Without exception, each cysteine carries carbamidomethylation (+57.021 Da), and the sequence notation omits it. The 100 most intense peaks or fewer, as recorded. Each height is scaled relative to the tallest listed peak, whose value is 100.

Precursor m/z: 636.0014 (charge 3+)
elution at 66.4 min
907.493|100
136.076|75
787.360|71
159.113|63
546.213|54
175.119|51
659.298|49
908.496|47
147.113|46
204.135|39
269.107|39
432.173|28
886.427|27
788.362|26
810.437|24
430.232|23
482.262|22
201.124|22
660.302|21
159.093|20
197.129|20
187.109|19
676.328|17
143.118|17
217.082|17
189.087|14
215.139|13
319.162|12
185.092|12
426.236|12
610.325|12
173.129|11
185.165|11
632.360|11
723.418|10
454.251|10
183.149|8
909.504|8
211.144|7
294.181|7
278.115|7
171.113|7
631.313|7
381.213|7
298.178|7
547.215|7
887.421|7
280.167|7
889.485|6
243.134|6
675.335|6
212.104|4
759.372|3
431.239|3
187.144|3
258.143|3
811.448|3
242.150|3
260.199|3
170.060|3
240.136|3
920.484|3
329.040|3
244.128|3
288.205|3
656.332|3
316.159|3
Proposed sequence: MHYNLQVLPSLQTSFK (confidence 0.99)
Mods: none
Chemical formula: C87H136N22O24S
Share of listed intensity explained: 68%
Neutral mass: 1904.982 Da
Order not fixed by the main ion series: M1-H2
Explained peaks: {"136.08": "immonium Y", "147.11": "y1", "173.13": "int SL-28", "183.15": "int LP-28", "185.09": "int PS", "189.09": "int TS", "201.12": "int SL", "211.14": "int LP", "242.15": "int LQ", "269.11": "b2", "278.12": "int YN", "280.17": "int LPS-18", "294.18": "y2", "298.18": "int LPS", "381.21": "y3", "426.24": "int PSLQ", "430.23": "int SLQT", "431.24": "int SLQT iso1", "432.17": "b3", "454.25": "y8^2+", "482.26": "y4", "546.21": "b4", "547.22": "b4 iso1", "610.33": "y5", "659.30": "b5", "660.30": "b5 iso1", "723.42": "y6", "787.36": "b6", "788.36": "b6 iso1", "810.44": "y7", "886.43": "b7", "889.49": "y8-18", "907.49": "y8", "908.50": "y8 iso1", "909.50": "y8 iso2"}

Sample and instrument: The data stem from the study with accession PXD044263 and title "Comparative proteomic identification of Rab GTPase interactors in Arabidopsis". Species: Arabidopsis thaliana. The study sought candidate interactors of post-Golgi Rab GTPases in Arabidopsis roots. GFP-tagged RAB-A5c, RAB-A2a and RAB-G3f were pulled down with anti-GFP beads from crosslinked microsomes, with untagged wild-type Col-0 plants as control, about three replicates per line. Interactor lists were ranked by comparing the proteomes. Conditions of this sample: strain: Col-0; material: roots; treatment: naphthyl acetic acid; dose: 5 µM; time: 3 days after treatment (17 days growth); medium: 0.3x Murashige and Skoog, 1% sucrose, liquid; extract: anti-GFP co-immunoprecipitation of crosslinked microsomes. The protein sample was treated with trypsin for digestion. Mass spectrometer: Q Exactive.